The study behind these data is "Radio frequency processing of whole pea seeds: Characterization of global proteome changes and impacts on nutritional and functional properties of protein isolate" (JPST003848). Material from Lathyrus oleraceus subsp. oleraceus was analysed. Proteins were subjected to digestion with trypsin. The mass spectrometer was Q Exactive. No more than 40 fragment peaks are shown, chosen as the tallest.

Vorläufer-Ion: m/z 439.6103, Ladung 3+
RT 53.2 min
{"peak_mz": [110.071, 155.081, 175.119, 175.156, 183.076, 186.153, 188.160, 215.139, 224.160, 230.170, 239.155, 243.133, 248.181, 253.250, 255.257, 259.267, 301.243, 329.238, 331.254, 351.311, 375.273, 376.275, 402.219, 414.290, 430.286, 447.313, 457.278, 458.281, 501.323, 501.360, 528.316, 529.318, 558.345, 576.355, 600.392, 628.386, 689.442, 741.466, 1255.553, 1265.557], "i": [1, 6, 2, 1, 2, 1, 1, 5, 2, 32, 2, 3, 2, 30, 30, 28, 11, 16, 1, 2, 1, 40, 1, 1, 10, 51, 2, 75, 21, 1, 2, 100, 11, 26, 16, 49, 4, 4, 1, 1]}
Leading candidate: [TMT6plex]-VEAVLEAK[TMT6plex]
Confidence in the match: 99%
Calculated mass: 1315.8117 Da | Error: -2.0 ppm | Matched intensity: 80% | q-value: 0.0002 | Order not fixed by the main ion series: none
Peak labels: [(376.275, "y(1)"), (447.313, "y(2)"), (224.160, "y(2)++"), (576.355, "y(3)"), (689.442, "y(4)"), (329.238, "b(1)"), (458.281, "b(2)"), (529.318, "b(3)"), (628.386, "b(4)"), (741.466, "b(5)"), (558.345, "y(3)-H2O"), (301.243, "a(1)"), (430.286, "a(2)"), (501.323, "a(3)"), (600.392, "a(4)"), (215.139, "internal LE-CO"), (243.133, "internal LE"), (230.170, "cleaved tag")]